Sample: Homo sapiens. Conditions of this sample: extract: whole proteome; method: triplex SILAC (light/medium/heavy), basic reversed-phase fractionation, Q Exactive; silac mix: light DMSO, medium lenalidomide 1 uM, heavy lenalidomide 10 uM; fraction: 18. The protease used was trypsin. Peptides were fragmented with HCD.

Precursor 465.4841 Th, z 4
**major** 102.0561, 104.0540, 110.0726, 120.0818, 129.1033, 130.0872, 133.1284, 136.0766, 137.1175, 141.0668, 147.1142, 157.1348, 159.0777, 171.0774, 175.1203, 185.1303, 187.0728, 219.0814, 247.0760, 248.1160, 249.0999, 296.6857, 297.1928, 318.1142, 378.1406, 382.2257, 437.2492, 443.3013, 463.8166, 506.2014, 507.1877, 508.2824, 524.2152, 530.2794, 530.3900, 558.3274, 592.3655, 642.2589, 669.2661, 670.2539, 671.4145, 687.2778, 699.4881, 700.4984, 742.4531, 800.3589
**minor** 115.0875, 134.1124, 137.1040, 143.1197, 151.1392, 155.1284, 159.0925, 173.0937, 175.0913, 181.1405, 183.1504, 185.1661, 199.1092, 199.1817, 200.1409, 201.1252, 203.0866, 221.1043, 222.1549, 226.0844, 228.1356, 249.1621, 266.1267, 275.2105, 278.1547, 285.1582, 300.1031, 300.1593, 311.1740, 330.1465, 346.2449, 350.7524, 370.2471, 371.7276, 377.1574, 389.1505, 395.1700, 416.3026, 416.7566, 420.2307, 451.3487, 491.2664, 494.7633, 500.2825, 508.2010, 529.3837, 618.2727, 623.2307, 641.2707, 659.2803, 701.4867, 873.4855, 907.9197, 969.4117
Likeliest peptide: QHEEYIADMALDPAKK
Conf.: 0.99
Molecular formula: C81H127N21O27S
Theoretical neutral mass: 1857.8931 Da
Mass error: +7.6 ppm
Matched intensity: 65%
Cleavages seen: 14 of 15
From protein: WD repeat-containing protein 55 (WDR55, Q9H6Y2)
Observed mass: 1857.907 Da
What each peak is: 147.1142 y1; 275.2105 y2; 346.2449 y3; 443.3013 y4; 222.1549 y4(2+); 558.3274 y5; 671.4145 y6; 742.4531 y7; 371.7276 y7(2+); 873.4855 y8; 437.2492 y8(2+); 494.7633 y9(2+); 530.2794 y10(2+); 266.1267 b2; 395.1700 b3; 524.2152 b4; 687.2778 b5; 800.3589 b6; 129.1033 y1-H2O; 130.0872 y1-NH3; 248.1160 b2-H2O; 249.0999 b2-NH3; 377.1574 b3-H2O; 378.1406 b3-NH3; 506.2014 b4-H2O; 507.1877 b4-NH3; 669.2661 b5-H2O; 670.2539 b5-NH3; 969.4117 b8-NH3; 659.2803 a5; 157.1348 internal IA-CO; 159.0777 internal AD-CO; 175.0913 internal MA-CO; 185.1303 internal IA; 187.0728 internal AD; 200.1409 internal AK; 203.0866 internal MA; 219.0814 internal DM-CO; 247.0760 internal DM; 297.1928 internal PAK; 300.1593 internal IAD; 318.1142 internal ADM; 389.1505 internal ADMA; 102.0561 imm(E); 104.0540 imm(M); 110.0726 imm(H); 136.0766 imm(Y)